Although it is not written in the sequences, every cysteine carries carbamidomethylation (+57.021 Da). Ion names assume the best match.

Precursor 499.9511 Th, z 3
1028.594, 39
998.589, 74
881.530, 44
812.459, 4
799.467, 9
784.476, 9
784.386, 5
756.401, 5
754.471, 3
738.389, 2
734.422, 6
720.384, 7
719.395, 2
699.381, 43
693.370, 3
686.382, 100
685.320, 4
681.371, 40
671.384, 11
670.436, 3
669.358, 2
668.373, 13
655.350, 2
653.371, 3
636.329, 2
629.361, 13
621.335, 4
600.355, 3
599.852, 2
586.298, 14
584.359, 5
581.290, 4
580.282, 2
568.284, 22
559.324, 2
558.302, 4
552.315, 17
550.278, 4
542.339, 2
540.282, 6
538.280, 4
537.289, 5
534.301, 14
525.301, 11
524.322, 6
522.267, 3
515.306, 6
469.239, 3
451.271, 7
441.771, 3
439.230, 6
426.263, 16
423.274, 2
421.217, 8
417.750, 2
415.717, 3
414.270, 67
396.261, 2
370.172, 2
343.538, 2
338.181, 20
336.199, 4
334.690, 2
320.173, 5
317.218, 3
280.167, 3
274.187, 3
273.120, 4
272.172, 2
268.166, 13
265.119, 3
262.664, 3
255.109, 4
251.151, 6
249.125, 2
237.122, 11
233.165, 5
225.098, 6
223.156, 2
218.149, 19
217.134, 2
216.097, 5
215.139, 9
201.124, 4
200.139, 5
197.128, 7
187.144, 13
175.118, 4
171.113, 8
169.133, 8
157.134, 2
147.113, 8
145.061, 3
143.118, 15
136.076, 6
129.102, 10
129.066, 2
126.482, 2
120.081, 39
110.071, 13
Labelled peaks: 110.07 = imm H | 120.08 = imm F | 129.10 = y1-H2O | 143.12 = internal IG-CO | 145.06 = internal GS | 147.11 = y1 | 169.13 = internal PV-CO | 171.11 = internal IG | 187.14 = internal IT-CO | 197.13 = internal PV | 200.14 = y2-H2O | 201.12 = b2 | 215.14 = internal IT | 216.10 = internal SQ | 217.13 = b4-H2O(2+) | 218.15 = y2 | 223.16 = internal HI-CO | 225.10 = internal SH | 249.13 = internal TF | 251.15 = internal HI | 255.11 = internal GSQ-H2O | 268.17 = internal PVA | 273.12 = internal GSQ | 317.22 = y3 | 320.17 = b3-H2O | 334.69 = y7-H2O(2+) | 338.18 = b3 | 370.17 = internal GSQP | 396.26 = y4-H2O | 414.27 = y4 | 423.27 = a4 | 439.23 = internal SHIT | 451.27 = b4 | 524.32 = a5 | 525.30 = y5-NH3 | 534.30 = b5-H2O | 552.32 = b5 | 629.36 = y6 | 668.37 = y7-H2O | 669.36 = y7-NH3 | 671.38 = a6 | 681.37 = b6-H2O | 686.38 = y7 | 699.38 = b6 | 784.48 = a7 | 799.47 = y8 | 812.46 = b7
Candidate sequences: {"ISHITFIGSQPVAK": 0.99}
Molecular formula: C69H112N18O19
Mass error: -2.4 ppm
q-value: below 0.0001
Source protein: aldehyde dehydrogenase (NAD(+)) (SMACR_05211, A0A8S8ZTR1)
Position in protein: 289-302
Precursor neutral mass: 1496.831 Da
Order not fixed by the main ion series: I1-S2, S9-Q10

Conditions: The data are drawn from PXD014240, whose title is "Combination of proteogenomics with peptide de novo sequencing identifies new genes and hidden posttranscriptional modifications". Sampled organism(s): Sordaria macrospora. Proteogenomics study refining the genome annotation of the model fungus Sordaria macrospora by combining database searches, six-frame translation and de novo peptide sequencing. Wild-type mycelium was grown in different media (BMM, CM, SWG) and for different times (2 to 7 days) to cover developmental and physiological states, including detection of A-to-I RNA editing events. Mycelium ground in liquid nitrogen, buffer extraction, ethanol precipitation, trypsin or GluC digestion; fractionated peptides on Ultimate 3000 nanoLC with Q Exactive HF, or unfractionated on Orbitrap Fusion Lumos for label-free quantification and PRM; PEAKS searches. Protease for the digest: trypsin.